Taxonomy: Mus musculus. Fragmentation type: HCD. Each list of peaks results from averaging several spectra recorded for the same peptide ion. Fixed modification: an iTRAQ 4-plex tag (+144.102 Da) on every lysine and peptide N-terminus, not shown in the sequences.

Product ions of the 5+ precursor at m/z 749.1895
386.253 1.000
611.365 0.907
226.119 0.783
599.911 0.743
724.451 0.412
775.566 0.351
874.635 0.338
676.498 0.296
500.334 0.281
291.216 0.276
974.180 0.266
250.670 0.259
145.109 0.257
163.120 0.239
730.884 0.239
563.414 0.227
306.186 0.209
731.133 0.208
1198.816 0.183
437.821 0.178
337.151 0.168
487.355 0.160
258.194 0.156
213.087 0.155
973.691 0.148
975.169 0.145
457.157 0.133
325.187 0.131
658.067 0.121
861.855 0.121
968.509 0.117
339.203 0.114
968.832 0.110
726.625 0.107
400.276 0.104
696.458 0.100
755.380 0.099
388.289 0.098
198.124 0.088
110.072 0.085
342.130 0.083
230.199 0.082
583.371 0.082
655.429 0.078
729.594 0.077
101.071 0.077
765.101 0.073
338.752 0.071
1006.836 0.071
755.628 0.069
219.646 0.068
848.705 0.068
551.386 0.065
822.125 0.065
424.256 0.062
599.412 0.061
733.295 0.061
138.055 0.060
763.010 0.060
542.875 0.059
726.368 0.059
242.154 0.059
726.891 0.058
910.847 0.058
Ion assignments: 291.216 -> y1 | 563.414 -> y2 | 676.498 -> y3 | 338.752 -> y3^2+ | 775.566 -> y4 | 388.289 -> y4^2+ | 874.635 -> y5 | 437.821 -> y5^2+ | 487.355 -> y6^2+ | 551.386 -> y7^2+ | 1198.816 -> y8 | 599.911 -> y8^2+ | 400.276 -> y8^3+ | 658.067 -> y13^3+ | 1006.836 -> y22^3+ | 258.194 -> b1 | 386.253 -> b2 | 611.365 -> b4 | 724.451 -> b5 | 763.010 -> b17^3+ | 848.705 -> b19^3+ | 542.875 -> y7-NH3^2+ | 655.429 -> y9-NH3^2+ | 230.199 -> a1 | 583.371 -> a4 | 696.458 -> a5 | 729.594 -> parent-H3PO4^5+ | 198.124 -> internal QP-CO | 213.087 -> internal PD | 226.119 -> internal QP | 242.154 -> internal QL | 325.187 -> internal PQV | 339.203 -> internal PQL | 342.130 -> internal PDE | 424.256 -> internal PQVV | 457.157 -> internal PDED | 101.071 -> imm(Q) | 110.072 -> imm(H) | 145.109 -> cleaved tag
Peptide: IQPQLPDEDGNHS[+79.9663]DKEDEQPQVVVLKK
Probability: 0.99
Modified residues: phosphorylation on S13; Matched intensity: 71%; Bond coverage: 14 of 26; Taxon: Mus musculus; Stretches of unproven order: P3-Q4, P6-D14, K15-D17, E18-Q19